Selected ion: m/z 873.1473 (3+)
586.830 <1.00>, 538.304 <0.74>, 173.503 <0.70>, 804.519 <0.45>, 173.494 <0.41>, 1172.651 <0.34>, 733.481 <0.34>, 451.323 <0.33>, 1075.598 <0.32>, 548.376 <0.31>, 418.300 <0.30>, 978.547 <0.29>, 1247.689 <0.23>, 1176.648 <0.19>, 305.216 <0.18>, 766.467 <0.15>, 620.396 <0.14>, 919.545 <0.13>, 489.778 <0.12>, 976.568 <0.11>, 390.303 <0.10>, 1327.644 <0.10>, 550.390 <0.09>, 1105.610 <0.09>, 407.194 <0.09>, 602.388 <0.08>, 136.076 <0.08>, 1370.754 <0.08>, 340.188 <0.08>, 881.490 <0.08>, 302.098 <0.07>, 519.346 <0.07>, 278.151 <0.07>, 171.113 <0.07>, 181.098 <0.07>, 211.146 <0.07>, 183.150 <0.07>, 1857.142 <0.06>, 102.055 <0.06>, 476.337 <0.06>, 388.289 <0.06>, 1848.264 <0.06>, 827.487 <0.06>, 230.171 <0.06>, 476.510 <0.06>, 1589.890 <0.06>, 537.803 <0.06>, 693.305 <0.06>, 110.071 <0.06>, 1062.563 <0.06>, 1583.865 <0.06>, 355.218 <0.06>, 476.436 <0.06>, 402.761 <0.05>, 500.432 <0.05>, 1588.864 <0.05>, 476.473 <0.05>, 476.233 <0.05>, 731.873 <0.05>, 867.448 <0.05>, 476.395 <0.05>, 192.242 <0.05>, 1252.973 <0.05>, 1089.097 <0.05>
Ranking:
- [TMTpro]-LTTLAN[Deamidated]GEAAPTPPPDSEVK[TMTpro] [0.99]
Modified residues: a TMTpro tag on the N-terminus, deamidation on N6 and a TMTpro tag on K20 | Precursor mass error: +2.2 ppm | Share of listed intensity explained: 64% | Bonds covered: 17 of 19 | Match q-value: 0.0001 | Protein match: ATP-dependent RNA helicase DDX18 (Ddx18, Q8K363) | Protein positions: 90-109 | Organism: Mus musculus | Measured neutral mass: 2616.420 Da
Fragment ions:
586.830 <1.00> [y8(2+)], 538.304 <0.74> [y7(2+)], 173.503 <0.70> [none], 804.519 <0.45> [b5], 173.494 <0.41> [none], 1172.651 <0.34> [y8], 733.481 <0.34> [b4], 451.323 <0.33> [y1], 1075.598 <0.32> [y7], 548.376 <0.31> [none], 418.300 <0.30> [b1], 978.547 <0.29> [y6], 1247.689 <0.23> [b10], 1176.648 <0.19> [b9], 305.216 <0.18> [whole tag], 766.467 <0.15> [y4], 620.396 <0.14> [b3], 919.545 <0.13> [b6], 489.778 <0.12> [y6(2+)], 976.568 <0.11> [b7], 390.303 <0.10> [a1], 1327.644 <0.10> [none], 550.390 <0.09> [y2], 1105.610 <0.09> [b8], 407.194 <0.09> [internal PPPD], 602.388 <0.08> [b3-H2O], 136.076 <0.08> [none], 1370.754 <0.08> [y10], 340.188 <0.08> [none], 881.490 <0.08> [y5], 302.098 <0.07> [internal N[Deamidated]GE], 519.346 <0.07> [b2], 278.151 <0.07> [none], 171.113 <0.07> [none], 181.098 <0.07> [none], 211.146 <0.07> [none], 183.150 <0.07> [none], 1857.142 <0.06> [none], 102.055 <0.06> [imm(E)], 476.337 <0.06> [none], 388.289 <0.06> [none], 1848.264 <0.06> [none], 827.487 <0.06> [none], 230.171 <0.06> [none], 476.510 <0.06> [none], 1589.890 <0.06> [none], 537.803 <0.06> [none], 693.305 <0.06> [none], 110.071 <0.06> [none], 1062.563 <0.06> [none], 1583.865 <0.06> [none], 355.218 <0.06> [none], 476.436 <0.06> [none], 402.761 <0.05> [none], 500.432 <0.05> [none], 1588.864 <0.05> [none], 476.473 <0.05> [none], 476.233 <0.05> [none], 731.873 <0.05> [none], 867.448 <0.05> [none], 476.395 <0.05> [none], 192.242 <0.05> [none], 1252.973 <0.05> [none], 1089.097 <0.05> [none]

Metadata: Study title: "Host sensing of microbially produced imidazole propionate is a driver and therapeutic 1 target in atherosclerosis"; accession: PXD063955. Source organism: Mus musculus. Protease: trypsin. These are HCD spectra acquired on Orbitrap Fusion.